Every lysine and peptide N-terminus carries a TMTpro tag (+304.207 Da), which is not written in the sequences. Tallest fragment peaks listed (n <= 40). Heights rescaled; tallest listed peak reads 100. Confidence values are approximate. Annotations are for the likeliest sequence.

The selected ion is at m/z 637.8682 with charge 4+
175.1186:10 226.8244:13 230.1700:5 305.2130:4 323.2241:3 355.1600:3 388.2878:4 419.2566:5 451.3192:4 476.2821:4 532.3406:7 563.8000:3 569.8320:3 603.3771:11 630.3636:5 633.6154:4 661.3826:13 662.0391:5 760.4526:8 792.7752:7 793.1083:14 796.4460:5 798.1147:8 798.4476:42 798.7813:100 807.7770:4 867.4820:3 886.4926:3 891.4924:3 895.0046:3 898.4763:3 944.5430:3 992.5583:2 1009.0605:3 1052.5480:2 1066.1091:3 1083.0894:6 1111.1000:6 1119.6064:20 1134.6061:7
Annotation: b(3) 661.38 | y(1) 175.12 | b(4) 760.45 | b(2) 532.34 | b(1) 419.26 | precursor-NH3++++ 633.62 | y(4) 476.28 | cleaved tag 305.21 | y(16)++ 1009.06 | y(14)-NH3++ 886.49 | b(5) 891.49 | y(14)++ 895.00 | y(8)-NH3 898.48 | y(11)++ 563.80 | y(15)++ 944.54 | y(10)-NH3 1052.55
Peptide candidates:
- NLEVMVKGPGPGRESTIR - 0.90
Calculated monoisotopic mass: 2547.4452 Da; Mass error: -0.6 ppm; Order not fixed by the main ion series: V6-K7, G8-E14, S15-I17

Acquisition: The digesting enzyme was trypsin. MS/MS acquired on Orbitrap Fusion Lumos.